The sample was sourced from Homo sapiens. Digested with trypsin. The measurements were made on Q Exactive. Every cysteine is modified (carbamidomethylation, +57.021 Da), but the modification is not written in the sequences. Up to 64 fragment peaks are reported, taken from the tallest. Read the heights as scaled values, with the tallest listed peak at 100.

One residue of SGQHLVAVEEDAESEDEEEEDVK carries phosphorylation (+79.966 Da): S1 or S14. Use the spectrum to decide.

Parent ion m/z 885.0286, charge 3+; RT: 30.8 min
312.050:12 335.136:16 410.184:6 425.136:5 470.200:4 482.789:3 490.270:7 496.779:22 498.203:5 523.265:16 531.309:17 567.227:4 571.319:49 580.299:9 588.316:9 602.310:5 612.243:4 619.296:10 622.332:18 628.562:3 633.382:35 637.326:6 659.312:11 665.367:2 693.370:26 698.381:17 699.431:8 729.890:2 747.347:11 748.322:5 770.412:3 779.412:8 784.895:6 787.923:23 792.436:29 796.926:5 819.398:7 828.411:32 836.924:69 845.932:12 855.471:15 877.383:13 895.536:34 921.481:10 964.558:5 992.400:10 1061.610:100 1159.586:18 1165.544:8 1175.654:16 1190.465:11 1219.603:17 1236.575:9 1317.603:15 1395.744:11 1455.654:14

The modification resides on S14; written in full, SGQHLVAVEEDAES(+79.97)EDEEEEDVK. With the modification on S14 there is a fit to b6 at 622.332, b7 at 693.370 and b8 at 792.436; with it on S1 there is not.

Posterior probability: 99%
Marked peaks: b4 (410.18); b5 (523.27); y5 (619.30); b6 (622.33); b7 (693.37); y6 (748.32); b8 (792.44); y7 (877.38); b9 (921.48); y8 (992.40); b11 (1165.54); y10-H3PO4 (1190.47); b12 (1236.58)